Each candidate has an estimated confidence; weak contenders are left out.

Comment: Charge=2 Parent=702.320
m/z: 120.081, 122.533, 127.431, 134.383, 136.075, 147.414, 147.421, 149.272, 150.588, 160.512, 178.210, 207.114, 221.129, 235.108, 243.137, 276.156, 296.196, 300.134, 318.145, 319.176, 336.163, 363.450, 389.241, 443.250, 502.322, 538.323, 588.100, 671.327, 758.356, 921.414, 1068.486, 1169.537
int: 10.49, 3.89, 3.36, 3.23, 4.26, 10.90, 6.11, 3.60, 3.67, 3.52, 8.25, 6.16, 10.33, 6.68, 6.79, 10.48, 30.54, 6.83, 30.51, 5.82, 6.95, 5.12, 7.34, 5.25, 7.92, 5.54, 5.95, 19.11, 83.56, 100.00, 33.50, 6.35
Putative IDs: {"FSTFYSSQHSGR": 0.99}
Mods: none
Elemental formula: C62H86N18O20
Share of listed intensity explained: 68%
Protein match: Cullin-1 (LOC113504289, A0A7E5WNK8)
Taxon: Trichoplusia ni
Order taken from the database: F1-S2, S7-H9, S10-R12
Fragment ions:
120.081	F immonium
136.075	Y immonium
207.114	a2
235.108	b2
318.145	b3-H2O
319.176	y3
336.163	y6^2
671.327	y6
758.356	y7
921.414	y8
1068.486	y9
1169.537	y10

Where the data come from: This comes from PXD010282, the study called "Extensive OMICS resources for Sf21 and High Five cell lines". The study's record names Spodoptera frugiperda and Trichoplusia ni. Sample conditions: strain: High Five; material: cells; extract: tryptic peptides, high pH reversed-phase prefractionated; method: MaxQuant Andromeda peak list, HCD FTMS. Proteolysis was carried out with trypsin. Fragments with a clear isotope pattern were recalculated as singly charged ions.